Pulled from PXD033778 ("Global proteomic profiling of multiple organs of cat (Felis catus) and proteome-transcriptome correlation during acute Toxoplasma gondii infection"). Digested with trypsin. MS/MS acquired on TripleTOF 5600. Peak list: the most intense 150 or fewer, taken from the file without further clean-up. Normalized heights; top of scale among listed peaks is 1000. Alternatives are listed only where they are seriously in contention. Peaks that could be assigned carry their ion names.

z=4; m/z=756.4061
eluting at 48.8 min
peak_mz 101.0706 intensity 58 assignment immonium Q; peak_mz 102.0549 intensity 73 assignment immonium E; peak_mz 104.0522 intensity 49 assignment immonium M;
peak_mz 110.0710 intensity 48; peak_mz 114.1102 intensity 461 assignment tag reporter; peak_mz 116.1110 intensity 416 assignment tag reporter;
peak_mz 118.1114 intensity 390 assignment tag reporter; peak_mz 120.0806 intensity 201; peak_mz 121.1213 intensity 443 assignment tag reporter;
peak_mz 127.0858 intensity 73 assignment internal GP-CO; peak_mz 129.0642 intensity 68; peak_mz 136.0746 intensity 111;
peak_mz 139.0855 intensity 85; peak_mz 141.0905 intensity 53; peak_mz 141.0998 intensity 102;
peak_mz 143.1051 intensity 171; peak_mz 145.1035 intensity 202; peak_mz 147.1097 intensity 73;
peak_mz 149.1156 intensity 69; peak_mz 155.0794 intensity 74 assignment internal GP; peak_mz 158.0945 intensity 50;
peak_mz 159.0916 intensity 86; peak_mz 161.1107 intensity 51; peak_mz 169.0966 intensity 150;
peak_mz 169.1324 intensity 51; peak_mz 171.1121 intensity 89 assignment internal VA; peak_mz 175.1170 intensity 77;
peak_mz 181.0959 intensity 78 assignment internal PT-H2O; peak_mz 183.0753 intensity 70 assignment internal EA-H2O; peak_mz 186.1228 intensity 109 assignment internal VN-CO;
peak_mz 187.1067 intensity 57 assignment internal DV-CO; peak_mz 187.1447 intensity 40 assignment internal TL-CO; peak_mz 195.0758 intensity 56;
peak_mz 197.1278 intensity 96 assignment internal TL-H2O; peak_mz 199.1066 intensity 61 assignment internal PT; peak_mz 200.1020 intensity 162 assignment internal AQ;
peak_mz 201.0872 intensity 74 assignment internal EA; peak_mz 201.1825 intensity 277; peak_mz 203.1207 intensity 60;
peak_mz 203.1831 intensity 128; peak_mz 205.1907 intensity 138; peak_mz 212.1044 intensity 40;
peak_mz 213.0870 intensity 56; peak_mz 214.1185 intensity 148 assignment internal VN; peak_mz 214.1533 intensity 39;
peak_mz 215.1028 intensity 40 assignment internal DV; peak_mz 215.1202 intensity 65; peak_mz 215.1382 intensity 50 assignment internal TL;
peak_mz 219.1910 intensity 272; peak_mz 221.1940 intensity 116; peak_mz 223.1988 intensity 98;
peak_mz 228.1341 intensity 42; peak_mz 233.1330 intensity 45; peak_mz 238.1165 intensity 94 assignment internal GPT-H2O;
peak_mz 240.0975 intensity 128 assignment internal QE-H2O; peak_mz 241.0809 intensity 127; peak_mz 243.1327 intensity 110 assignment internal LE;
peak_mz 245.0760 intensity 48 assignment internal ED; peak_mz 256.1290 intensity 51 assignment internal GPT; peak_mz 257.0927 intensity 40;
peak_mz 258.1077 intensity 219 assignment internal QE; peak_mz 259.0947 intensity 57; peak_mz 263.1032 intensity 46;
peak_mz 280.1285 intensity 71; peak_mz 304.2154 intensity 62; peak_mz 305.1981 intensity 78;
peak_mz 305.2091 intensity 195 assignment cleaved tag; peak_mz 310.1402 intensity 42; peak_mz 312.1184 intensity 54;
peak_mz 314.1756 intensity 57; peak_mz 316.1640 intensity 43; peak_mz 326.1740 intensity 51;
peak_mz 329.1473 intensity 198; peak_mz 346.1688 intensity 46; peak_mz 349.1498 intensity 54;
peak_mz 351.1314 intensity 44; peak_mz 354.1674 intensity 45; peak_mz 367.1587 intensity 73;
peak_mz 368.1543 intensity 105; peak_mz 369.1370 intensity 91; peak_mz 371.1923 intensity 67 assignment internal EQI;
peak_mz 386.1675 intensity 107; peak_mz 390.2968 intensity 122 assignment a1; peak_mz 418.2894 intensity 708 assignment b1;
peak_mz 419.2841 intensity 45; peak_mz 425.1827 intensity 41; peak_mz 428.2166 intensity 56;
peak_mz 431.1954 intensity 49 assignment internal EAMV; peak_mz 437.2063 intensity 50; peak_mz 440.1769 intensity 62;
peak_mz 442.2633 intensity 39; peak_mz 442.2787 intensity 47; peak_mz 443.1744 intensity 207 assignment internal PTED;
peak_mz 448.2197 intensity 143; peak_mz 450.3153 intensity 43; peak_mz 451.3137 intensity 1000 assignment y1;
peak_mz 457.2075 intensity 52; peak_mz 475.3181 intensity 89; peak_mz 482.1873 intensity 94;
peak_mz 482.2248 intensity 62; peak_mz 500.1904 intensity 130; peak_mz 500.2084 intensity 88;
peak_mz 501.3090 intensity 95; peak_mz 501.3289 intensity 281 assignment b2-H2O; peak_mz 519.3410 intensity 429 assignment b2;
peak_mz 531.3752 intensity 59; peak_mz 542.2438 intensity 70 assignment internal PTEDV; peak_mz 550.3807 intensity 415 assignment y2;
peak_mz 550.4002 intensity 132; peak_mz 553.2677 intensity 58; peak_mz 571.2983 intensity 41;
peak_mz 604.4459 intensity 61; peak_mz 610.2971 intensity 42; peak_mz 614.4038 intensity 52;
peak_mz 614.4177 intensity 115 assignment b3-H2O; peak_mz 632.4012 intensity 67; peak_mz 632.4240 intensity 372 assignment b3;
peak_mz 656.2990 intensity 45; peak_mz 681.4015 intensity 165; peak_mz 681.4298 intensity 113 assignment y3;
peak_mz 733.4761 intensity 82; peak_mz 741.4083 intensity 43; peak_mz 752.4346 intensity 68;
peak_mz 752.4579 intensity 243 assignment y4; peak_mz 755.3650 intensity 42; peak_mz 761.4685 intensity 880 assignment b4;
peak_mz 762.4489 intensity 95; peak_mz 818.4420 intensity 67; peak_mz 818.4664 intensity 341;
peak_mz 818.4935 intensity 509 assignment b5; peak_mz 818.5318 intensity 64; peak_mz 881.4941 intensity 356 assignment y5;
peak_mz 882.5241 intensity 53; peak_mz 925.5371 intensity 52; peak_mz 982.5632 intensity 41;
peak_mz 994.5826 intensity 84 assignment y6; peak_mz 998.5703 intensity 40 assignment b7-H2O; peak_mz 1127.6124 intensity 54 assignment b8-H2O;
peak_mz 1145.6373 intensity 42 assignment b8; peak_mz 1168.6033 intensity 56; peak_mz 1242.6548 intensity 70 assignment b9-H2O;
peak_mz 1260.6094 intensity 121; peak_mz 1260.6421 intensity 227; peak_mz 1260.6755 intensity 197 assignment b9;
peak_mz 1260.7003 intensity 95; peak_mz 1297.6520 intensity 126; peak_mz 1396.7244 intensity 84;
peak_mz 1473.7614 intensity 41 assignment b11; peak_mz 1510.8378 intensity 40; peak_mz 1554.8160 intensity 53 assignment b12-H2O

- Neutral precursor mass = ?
  3021.595 Da, found by subtracting 1.00728 from the m/z and multiplying the difference by 4.

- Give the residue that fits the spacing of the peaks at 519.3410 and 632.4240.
  gap=113.0830; residue=leucine or isoleucine (L/I); residue mass=113.0841

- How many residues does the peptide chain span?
  Length: 22 residues.

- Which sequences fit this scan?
  * [iTRAQ8plex]-ITLEGPTEDVNVAQEQIEAMVK[iTRAQ8plex] | firm, 99%

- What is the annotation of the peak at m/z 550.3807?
  What appears at m/z 550.3807 is y2, namely the last 2 residues (VK), charge 1+.

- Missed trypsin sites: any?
  Zero.

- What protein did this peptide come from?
  Vigilin (HDLBP, A0ABI7XHM9), residues 408 to 429.

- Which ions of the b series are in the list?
  b1, b2, b3, b4, b5, b8, b9 and b11.